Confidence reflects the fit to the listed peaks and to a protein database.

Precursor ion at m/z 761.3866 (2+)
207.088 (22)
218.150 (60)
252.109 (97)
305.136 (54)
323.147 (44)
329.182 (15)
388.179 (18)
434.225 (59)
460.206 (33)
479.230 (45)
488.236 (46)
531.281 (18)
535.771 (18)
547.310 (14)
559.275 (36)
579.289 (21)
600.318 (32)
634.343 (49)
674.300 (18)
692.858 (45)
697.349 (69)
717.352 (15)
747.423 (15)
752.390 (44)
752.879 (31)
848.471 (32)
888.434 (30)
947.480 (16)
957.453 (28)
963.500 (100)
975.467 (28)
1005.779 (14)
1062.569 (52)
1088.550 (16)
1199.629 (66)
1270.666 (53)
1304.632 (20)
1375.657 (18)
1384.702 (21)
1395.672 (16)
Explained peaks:
218.15  y2
434.23  y4
547.31  y5
634.34  y6
747.42  y7
848.47  y8
963.50  y9
1062.57  y10
1199.63  y11
600.32  y11^2+
1270.67  y12
1384.70  y13
692.86  y13^2+
252.11  b2
323.15  b3
460.21  b4
559.28  b5
674.30  b6
388.18  b7^2+
888.43  b8
975.47  b9
488.24  b9^2+
1088.55  b10
1304.63  b12
1375.66  b13
329.18  y3-H2O
305.14  b3-H2O
957.45  b9-H2O
479.23  b9-H2O^2+
535.77  b10-H2O^2+
579.29  b11-H2O^2+
531.28  a5
752.88  parent-NH3^2+
Match: HNAHVDTISISEAK
ID confidence: firm, 99%
Lower-ranked matches: none close
Modifications: none; Formula: C64H104N20O23; Monoisotopic mass: 1520.7583 Da; Precursor error: +0.2 ppm; Backbone bonds with an ion: 12 of 13; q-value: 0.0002; Source protein: 60S ribosomal export protein NMD3 (NMD3, P38861); Residues: 181-194; Organism: Saccharomyces cerevisiae; Neutral mass: 1520.759 Da; Order taken from the database: S11-E12

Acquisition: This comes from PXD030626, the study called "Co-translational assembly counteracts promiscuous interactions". The sample originates from Saccharomyces cerevisiae. Experimental condition: material: affinity pull-down eluate. The sample was digested using trypsin. Spectra were acquired on Orbitrap Fusion Lumos. Fragment peaks have been charge-reduced to 1+ wherever their charge could be determined.